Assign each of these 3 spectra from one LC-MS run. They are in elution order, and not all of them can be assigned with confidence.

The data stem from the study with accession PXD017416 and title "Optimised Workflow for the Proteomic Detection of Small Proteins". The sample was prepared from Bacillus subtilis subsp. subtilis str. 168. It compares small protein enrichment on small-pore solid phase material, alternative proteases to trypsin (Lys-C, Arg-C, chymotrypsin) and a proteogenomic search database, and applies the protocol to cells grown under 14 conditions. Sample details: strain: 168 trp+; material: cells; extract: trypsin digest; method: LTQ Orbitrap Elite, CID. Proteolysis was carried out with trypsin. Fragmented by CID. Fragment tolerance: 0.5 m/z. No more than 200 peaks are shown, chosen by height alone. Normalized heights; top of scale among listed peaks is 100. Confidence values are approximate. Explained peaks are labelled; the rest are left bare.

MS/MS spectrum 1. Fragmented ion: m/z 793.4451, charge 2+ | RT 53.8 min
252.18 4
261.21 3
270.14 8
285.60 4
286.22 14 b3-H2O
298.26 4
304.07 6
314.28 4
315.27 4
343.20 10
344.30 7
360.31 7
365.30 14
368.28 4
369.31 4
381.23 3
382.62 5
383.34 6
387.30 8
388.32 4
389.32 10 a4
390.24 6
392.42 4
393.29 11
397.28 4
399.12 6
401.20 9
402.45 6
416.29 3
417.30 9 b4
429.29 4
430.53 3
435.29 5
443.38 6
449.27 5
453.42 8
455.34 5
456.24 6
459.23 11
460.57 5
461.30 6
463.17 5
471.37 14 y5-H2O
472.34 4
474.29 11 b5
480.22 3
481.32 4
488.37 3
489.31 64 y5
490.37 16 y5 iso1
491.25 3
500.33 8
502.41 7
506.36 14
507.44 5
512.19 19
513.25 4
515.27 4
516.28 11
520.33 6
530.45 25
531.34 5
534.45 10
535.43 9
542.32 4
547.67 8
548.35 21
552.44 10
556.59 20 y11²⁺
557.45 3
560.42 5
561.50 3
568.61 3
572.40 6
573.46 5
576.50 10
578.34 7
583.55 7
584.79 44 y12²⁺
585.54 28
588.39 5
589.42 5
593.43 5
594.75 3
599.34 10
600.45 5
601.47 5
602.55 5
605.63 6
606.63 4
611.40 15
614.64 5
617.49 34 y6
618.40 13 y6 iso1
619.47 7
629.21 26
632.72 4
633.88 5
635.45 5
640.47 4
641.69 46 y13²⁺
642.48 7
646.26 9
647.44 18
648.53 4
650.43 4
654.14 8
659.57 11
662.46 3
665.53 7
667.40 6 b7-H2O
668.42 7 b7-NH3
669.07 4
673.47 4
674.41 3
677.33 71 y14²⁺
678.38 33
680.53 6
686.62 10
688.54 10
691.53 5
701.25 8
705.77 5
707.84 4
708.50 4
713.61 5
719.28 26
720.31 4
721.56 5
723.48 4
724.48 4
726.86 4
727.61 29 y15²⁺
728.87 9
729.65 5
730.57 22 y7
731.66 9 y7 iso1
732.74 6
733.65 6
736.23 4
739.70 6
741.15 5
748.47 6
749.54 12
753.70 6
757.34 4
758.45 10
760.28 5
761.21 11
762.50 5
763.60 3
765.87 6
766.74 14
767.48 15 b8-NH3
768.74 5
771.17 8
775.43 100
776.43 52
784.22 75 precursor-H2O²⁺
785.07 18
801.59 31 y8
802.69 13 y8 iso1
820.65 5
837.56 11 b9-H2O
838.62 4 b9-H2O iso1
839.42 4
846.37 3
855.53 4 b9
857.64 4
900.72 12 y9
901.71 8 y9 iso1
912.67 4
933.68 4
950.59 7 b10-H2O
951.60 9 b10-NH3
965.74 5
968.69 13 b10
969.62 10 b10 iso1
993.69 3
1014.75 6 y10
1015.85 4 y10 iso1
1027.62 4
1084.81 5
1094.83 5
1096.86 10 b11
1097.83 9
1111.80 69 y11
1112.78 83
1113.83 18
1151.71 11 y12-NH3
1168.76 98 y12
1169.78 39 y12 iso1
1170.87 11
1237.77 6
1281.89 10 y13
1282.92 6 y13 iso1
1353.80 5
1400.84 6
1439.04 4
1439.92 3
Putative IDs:
- MTALGPNVALKPSGTK selected as M+1: confident
Bond coverage: 11 of 15
Neutral mass: 1584.876 Da (M+1 peak)

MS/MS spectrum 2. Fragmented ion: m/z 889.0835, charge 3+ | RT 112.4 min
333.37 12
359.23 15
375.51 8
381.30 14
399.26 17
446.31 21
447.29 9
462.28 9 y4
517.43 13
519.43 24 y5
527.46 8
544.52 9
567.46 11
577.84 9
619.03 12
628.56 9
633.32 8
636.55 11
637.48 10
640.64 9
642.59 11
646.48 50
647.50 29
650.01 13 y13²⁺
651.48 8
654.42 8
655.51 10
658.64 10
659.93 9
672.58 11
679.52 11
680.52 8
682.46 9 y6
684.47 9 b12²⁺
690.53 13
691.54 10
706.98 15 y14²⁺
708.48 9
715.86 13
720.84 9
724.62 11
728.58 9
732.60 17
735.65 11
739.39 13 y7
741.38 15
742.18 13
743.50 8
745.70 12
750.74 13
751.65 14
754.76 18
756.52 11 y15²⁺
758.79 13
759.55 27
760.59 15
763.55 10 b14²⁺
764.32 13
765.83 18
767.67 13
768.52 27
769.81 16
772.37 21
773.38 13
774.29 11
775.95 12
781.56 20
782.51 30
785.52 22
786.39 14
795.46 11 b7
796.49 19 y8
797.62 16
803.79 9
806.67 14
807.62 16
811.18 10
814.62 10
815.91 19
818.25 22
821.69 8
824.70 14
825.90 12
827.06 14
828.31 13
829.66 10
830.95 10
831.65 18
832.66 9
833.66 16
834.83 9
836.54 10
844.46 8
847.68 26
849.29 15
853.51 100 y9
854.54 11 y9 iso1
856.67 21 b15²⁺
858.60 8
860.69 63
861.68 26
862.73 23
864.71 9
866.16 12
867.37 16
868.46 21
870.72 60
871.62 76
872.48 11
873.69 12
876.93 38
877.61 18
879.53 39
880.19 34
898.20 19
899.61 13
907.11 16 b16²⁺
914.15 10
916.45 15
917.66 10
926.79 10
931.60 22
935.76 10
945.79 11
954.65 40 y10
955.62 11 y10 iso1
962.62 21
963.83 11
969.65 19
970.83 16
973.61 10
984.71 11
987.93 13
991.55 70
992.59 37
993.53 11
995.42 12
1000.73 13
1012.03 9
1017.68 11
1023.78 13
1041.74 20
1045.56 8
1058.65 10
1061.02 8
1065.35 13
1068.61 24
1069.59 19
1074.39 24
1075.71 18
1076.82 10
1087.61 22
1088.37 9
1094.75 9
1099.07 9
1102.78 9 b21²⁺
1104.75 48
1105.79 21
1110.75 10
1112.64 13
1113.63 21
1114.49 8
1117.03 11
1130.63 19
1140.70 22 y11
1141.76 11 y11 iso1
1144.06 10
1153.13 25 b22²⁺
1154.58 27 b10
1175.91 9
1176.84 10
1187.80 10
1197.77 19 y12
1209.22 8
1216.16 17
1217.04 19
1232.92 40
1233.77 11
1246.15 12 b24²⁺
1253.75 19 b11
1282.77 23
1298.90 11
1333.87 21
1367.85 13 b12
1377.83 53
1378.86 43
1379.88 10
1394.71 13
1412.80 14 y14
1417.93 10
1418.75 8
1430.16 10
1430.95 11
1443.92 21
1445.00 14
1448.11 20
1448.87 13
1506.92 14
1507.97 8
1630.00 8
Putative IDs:
- (cam)-IDEHGADVFLVNTGWTGGGYGTGER: tentative
- IDEH(cam)GADVFLVNTGWTGGGYGTGER: doubtful
Too few site-determining ions to place the modification firmly.
Neutral mass: 2664.229 Da

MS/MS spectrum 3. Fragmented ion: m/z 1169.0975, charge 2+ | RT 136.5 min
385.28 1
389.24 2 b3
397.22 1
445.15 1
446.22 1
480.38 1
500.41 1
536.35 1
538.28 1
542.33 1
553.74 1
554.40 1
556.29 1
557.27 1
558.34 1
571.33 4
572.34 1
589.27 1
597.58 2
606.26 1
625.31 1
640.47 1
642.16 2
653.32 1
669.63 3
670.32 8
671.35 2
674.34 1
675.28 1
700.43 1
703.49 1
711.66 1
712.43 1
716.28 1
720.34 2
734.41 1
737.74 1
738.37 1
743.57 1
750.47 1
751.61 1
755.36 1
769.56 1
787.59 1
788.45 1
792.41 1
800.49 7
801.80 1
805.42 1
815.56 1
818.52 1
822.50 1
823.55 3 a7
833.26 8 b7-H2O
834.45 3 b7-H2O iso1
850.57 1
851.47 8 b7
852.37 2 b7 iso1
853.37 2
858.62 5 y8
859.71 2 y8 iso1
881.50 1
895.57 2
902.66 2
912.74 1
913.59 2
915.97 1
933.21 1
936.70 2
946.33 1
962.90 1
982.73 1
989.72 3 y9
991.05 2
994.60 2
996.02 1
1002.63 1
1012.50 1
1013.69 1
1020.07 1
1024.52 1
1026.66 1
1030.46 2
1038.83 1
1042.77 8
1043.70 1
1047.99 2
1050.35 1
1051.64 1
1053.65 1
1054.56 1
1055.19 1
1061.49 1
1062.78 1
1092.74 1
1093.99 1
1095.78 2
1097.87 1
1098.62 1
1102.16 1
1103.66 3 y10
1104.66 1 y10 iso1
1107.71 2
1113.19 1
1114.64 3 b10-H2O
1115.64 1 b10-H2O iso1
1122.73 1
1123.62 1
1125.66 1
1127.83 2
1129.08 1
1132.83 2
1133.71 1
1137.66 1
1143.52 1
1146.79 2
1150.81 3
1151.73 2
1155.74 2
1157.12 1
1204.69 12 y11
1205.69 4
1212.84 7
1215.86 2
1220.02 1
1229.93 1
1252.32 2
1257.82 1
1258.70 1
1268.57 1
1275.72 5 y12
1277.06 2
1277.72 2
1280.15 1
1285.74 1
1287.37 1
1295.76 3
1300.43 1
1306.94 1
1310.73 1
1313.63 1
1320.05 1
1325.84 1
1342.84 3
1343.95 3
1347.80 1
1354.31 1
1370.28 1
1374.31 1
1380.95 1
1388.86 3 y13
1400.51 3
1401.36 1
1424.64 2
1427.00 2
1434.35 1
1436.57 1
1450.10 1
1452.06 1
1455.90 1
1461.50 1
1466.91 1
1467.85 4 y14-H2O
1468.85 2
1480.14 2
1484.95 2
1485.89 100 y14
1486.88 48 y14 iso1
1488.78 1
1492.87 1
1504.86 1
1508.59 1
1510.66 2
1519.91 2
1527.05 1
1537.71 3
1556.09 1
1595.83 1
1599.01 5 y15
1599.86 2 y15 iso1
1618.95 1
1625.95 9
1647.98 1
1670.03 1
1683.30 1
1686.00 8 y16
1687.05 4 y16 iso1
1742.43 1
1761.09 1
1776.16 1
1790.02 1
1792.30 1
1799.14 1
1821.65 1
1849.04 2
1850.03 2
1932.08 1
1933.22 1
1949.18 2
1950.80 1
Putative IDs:
- LC(cam)DVYSIPLATNMGTAEILVR selected as M+1: fairly confident
Bond coverage: 10 of 20
Neutral mass: 2336.180 Da (M+1 peak)